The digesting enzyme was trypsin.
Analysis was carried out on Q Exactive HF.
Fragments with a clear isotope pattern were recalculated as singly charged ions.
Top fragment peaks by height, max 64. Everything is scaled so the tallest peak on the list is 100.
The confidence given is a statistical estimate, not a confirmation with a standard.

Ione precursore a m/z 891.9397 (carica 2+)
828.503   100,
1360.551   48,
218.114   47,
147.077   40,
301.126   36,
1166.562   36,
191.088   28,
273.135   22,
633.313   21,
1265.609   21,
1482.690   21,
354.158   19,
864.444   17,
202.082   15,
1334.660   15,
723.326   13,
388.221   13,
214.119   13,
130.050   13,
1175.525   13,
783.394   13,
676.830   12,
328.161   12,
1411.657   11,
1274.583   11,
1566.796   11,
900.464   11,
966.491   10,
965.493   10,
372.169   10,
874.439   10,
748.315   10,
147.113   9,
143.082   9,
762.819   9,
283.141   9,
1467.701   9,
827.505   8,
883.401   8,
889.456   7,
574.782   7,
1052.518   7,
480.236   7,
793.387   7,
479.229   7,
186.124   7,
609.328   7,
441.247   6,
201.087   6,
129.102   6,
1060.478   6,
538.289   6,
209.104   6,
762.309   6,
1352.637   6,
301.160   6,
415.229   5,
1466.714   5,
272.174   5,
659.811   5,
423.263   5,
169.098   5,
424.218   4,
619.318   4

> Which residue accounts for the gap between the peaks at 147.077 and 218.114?
The gap equals 71.037 and corresponds to alanine (A), which has a residue mass of 71.037.

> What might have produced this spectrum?
AAANLQSHATSNVSNVAQ
Conf.: almost certain, 99%
Other possibilities: none found

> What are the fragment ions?
130.050: y1-NH3, 143.082: b2, 147.077: y1, 186.124: a3, 201.087: y2-NH3, 214.119: b3, 218.114: y2, 328.161: b4, 424.218: b5-NH3, 441.247: b5, 574.782: b12-H2O 2+, 633.313: b13 2+, 676.830: b14 2+, 783.394: b16 2+, 793.387: b8, 864.444: b9, 965.493: b10, 966.491: b10 isotope, 1052.518: b11, 1166.562: b12, 1265.609: b13, 1334.660: b14-H2O, 1352.637: b14, 1466.714: b15